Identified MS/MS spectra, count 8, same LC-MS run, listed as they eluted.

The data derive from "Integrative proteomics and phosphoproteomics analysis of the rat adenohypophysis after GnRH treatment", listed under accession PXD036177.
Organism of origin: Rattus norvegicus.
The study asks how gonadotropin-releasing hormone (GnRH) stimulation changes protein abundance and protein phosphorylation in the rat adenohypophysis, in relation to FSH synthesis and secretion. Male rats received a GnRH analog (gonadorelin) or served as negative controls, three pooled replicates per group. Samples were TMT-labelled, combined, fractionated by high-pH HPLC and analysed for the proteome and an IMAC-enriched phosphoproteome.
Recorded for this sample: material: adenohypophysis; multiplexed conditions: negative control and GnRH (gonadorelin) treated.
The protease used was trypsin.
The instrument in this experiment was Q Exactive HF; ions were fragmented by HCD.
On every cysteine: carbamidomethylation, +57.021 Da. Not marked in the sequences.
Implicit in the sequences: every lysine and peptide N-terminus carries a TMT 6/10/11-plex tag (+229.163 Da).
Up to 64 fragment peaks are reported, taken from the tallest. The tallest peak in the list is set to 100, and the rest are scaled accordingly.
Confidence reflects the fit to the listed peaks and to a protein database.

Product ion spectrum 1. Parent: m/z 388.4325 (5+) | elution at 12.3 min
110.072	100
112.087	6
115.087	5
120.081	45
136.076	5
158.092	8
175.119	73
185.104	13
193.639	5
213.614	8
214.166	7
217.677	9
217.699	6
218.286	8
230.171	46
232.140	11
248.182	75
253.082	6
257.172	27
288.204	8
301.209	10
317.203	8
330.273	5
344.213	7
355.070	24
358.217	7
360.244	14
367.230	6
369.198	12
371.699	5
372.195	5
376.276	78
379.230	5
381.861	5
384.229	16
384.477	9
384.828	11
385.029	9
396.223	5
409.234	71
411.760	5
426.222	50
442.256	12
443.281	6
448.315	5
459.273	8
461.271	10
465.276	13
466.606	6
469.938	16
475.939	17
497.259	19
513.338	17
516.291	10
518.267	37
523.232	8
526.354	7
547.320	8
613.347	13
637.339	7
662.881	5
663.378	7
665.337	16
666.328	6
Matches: {"RPTVRPSSDVTHK": "90%"}
Mods: only the fixed ones
Peak annotations:
mz,ion
376.276,y1 +K
513.338,y2 +H
257.172,y2^2
193.639,b1^2 +R
613.347,b9^2
409.234,b9^3
662.881,b10^2 +V
442.256,b10^3
475.939,b11^3 +T
411.760,b5-NH3^2
547.320,b8-NH3^2
384.828,precursor-H2O^5
385.029,precursor-NH3^5
110.072,imm H
112.087,imm R-NH3
230.171,tag ion
663.378,b10^2 isotope

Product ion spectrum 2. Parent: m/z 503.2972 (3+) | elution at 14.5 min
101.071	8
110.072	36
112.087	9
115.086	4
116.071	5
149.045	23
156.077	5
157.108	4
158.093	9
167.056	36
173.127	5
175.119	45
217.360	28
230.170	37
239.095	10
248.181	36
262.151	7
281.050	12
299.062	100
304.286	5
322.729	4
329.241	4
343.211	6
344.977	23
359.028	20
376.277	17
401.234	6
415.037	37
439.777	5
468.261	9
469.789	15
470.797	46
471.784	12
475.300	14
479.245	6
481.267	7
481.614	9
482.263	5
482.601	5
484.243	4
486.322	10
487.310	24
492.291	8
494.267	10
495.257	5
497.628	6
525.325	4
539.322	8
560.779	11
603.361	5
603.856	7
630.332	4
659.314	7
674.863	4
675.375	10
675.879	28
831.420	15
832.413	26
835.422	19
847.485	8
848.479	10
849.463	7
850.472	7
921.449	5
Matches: {"KGSFAQQQR": "90%"}
Mods: only the fixed ones
Peak annotations:
mz,ion
175.119,y1 +R
630.332,y5
921.449,y8 +GSF
322.729,b2^2 +KG
439.777,b4^2 +SF
475.300,b5^2 +A
539.322,b6^2 +Q
603.361,b7^2 +Q
157.108,y1-H2O
158.093,y1-NH3
497.628,precursor-NH3^3
101.071,imm Q
112.087,imm R-NH3
230.170,tag ion

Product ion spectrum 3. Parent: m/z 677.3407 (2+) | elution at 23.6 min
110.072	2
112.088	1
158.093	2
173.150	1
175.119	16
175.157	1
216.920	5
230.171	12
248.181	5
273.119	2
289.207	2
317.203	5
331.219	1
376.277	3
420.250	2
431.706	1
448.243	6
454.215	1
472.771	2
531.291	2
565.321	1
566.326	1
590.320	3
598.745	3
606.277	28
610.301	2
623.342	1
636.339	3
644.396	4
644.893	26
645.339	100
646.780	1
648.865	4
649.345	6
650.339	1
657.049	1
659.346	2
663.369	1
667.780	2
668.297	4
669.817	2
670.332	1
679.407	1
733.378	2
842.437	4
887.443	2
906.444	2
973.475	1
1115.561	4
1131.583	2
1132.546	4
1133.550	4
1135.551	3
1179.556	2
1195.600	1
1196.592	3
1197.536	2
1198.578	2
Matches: {"SMPTSM(ox)ALDR": "90%"}
Mods: oxidation on M6
Protein match: Phosphoglucomutase-like protein 5 (Pgm5, D3ZVR9)
Residues: 339-348
Peak annotations:
mz,ion
175.119,y1 +R
906.444,y8
317.203,b1 +S
448.243,b2 +M
733.378,b5 +PTS
1179.556,b9
158.093,y1-NH3
273.119,y2-NH3
842.437,y8-CH4SO
973.475,y9-CH4SO
1115.561,b9-CH4SO
289.207,a1
420.250,a2
645.339,precursor-CH4SO^2
112.088,imm R-NH3
230.171,tag ion

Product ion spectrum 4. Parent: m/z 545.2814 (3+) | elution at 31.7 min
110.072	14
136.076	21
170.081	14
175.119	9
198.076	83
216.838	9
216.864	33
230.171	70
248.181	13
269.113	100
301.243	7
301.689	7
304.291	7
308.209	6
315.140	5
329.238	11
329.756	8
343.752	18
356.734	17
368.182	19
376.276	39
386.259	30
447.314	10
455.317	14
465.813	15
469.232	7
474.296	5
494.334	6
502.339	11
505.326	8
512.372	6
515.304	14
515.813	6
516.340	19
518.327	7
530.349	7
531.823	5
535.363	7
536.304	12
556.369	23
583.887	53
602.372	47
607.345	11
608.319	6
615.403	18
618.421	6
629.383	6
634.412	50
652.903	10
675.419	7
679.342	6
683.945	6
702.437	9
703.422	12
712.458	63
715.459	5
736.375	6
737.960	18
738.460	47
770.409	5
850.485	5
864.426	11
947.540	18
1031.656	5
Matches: {"AFCAGQYACK": "90%"}
Mods: only the fixed ones
Protein match: Integrin alpha FG-GAP repeat containing 2 (Itfg2, A0ABK0LWZ2)
Residues: 348-357
Peak annotations:
mz,ion
376.276,y1 +K
536.304,y2 +C
607.345,y3 +A
770.409,y4 +Y
679.342,b4
864.426,b6 +GQ
136.076,imm Y
230.171,tag ion
Looks chimeric with: VKPFTPEK/3 at m/z 545.02, with y3 602.372, y4 703.422, y5 850.485, y6 947.540

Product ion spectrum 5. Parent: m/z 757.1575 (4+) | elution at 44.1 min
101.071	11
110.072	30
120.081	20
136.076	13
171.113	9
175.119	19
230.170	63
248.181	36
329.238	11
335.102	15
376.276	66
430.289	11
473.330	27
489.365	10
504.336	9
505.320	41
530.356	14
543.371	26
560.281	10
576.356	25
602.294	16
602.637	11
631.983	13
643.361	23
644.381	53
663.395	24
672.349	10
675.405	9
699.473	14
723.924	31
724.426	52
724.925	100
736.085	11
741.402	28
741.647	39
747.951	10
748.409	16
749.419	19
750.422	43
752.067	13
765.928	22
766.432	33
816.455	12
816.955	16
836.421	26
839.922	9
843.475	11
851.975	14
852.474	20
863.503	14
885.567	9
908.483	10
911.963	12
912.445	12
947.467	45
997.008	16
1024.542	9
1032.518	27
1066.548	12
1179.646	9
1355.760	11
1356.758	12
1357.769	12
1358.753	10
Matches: {"HKEECLM(ox)FESGAVAVLSSAEK": "99%"}
Mods: oxidation on M7
Protein match: Synaptojanin-1 (Synj1, Q62910)
Residues: 26-46
Peak annotations:
mz,ion
376.276,y1 +K
505.320,y2 +E
576.356,y3 +A
663.395,y4 +S
750.422,y5 +S
863.503,y6 +L
839.922,b9^2
560.281,b9^3
947.467,b12^2 +SGA
631.983,b12^3
997.008,b13^2 +V
1032.518,b14^2 +A
110.072,imm H
120.081,imm F
230.170,tag ion

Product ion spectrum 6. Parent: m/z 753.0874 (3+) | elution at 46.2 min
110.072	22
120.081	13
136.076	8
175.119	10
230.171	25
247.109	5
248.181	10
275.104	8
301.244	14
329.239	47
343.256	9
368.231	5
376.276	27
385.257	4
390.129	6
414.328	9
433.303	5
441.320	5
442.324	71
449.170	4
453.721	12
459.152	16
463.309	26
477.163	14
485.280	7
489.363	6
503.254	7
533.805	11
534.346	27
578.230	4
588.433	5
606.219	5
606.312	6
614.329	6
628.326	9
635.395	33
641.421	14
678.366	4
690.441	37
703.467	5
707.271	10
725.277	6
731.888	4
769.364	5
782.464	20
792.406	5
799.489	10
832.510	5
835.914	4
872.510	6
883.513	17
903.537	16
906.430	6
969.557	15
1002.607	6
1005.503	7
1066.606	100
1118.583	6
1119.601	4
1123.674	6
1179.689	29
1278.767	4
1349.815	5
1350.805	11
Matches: {"NFDYHVLHVAEDVIK": "99%"}
Mods: only the fixed ones
Protein match: Prostaglandin G/H synthase 1 (Ptgs1, Q63921)
Residues: 441-455
Peak annotations:
mz,ion
376.276,y1 +K
489.363,y2 +I
588.433,y3 +V
703.467,y4 +D
832.510,y5 +E
903.537,y6 +A
1002.607,y7 +V
606.312,b3 +NFD
769.364,b4 +Y
906.430,b5 +H
453.721,b5^2
1005.503,b6 +V
503.254,b6^2
1118.583,b7 +L
628.326,b8^2 +H
110.072,imm H
120.081,imm F
136.076,imm Y
230.171,tag ion

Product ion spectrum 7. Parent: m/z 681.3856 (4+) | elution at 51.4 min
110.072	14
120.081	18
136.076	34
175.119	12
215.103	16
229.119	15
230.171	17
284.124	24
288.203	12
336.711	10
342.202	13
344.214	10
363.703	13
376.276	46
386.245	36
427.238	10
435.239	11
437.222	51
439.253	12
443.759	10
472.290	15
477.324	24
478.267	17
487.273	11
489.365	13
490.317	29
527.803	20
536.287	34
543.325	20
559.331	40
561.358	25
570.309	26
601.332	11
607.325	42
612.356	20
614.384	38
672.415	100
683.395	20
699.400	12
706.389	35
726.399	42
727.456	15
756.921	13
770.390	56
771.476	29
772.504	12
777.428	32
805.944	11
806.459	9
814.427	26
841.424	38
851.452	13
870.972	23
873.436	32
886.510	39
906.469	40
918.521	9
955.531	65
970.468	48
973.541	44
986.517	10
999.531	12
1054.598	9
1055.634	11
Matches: {"NPELSTQLIDIIHTAASQANK": "90%"}
Mods: only the fixed ones
Protein match: Testis expressed gene 10 (Predicted) (Tex10, A6KJF4)
Residues: 566-586
Peak annotations:
mz,ion
376.276,y1 +K
490.317,y2 +N
561.358,y3 +A
918.521,y7
805.944,y13^2
344.214,b1 +N
570.309,b3 +PE
683.395,b4 +L
999.531,b7 +STQ
110.072,imm H
230.171,tag ion

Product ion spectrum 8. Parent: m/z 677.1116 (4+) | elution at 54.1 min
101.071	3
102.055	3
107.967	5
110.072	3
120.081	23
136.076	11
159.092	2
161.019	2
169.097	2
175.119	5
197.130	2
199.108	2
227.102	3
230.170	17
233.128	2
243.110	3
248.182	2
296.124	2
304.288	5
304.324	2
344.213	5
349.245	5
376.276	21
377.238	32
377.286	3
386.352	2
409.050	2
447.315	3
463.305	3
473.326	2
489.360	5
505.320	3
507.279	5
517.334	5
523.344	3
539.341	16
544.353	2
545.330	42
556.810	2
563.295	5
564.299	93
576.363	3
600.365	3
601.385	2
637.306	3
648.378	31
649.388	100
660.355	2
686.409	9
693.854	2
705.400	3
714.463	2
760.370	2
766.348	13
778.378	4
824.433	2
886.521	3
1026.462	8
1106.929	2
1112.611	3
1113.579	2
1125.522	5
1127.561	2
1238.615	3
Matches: {"EYDEPYVLLQNPESLFYK": "99%"}
Mods: only the fixed ones
Protein match: ATP-binding cassette subfamily C member 4 (Abcc4, F1M3J4)
Residues: 1254-1271
Peak annotations:
mz,ion
376.276,y1 +K
539.341,y2 +Y
686.409,y3 +F
886.521,y5 +SL
1112.611,y7 +PE
556.810,y7^2
637.306,b3 +EYD
766.348,b4 +E
1026.462,b6 +PY
1125.522,b7 +V
1238.615,b8 +L
101.071,imm Q
102.055,imm E
120.081,imm F
136.076,imm Y
230.170,tag ion